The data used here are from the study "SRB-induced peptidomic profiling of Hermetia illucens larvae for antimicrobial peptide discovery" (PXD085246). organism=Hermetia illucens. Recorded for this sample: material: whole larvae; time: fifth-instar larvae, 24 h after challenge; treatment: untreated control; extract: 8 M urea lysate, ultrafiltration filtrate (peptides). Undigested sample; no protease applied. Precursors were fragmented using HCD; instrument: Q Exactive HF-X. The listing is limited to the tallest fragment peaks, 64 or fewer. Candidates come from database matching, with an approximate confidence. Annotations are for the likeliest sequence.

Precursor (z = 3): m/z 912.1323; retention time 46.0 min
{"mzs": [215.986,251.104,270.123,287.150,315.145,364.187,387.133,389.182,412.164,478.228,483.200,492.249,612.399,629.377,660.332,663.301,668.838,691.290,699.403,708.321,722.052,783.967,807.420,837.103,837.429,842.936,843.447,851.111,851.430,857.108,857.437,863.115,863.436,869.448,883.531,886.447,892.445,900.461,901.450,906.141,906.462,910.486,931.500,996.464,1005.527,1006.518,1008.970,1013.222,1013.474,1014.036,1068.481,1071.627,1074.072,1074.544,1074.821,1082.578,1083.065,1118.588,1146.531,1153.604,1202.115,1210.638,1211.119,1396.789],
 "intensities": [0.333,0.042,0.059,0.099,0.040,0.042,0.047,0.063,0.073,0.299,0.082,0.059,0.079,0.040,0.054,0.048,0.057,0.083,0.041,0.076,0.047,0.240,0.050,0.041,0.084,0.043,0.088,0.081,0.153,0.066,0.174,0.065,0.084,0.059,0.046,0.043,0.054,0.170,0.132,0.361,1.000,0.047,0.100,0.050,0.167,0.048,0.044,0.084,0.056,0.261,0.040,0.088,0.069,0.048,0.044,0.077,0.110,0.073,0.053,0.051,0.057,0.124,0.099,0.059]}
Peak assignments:
287.150: a2
315.145: b2
412.164: b3-NH3
483.200: b4-NH3
629.377: y10²⁺
691.290: b6-NH3
708.321: b6
807.420: y20³⁺
869.448: y21³⁺
906.141: prec-H2O³⁺
906.462: prec-NH3³⁺
1005.527: y16-NH3²⁺
1014.036: y16²⁺
1082.578: y17²⁺
1153.604: y19²⁺
1202.115: y20-NH3²⁺
1210.638: y20²⁺
Plausible peptides:
  QWNAAHPEEEREQINTLPLRRF - 60%
  none of these - 40%